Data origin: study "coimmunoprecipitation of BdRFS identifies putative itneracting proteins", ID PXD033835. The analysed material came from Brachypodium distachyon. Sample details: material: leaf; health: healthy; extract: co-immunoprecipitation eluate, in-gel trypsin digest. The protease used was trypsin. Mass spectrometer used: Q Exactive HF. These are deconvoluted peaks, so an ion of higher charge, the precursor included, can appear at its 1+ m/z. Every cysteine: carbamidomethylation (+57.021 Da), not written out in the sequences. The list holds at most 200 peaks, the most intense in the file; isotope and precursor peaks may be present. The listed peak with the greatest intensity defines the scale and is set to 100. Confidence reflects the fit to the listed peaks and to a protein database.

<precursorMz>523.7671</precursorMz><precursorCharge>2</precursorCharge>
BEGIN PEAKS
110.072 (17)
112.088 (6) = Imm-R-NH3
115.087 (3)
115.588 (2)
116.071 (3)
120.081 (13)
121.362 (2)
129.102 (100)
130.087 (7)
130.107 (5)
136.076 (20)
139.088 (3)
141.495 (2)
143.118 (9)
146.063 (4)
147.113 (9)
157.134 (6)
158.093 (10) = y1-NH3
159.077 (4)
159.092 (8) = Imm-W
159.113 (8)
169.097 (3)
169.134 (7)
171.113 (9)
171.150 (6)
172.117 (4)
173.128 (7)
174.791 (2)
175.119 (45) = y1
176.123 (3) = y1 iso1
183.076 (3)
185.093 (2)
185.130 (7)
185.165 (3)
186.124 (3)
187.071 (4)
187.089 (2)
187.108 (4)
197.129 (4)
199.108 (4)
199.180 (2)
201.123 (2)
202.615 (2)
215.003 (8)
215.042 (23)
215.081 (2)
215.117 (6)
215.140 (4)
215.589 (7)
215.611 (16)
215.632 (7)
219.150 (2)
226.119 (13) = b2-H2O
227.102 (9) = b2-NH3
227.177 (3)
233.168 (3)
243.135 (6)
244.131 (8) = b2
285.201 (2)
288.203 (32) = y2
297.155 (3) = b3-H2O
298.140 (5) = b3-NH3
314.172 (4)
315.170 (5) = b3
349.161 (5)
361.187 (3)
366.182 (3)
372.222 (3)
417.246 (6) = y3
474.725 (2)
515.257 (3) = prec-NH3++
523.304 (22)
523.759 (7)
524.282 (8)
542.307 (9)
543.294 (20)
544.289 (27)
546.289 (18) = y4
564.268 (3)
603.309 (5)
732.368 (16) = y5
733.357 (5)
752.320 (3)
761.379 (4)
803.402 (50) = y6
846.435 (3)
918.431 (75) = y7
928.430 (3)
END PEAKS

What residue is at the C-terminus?
The residue is arginine (R).

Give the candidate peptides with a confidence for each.
* KDAWEELR | high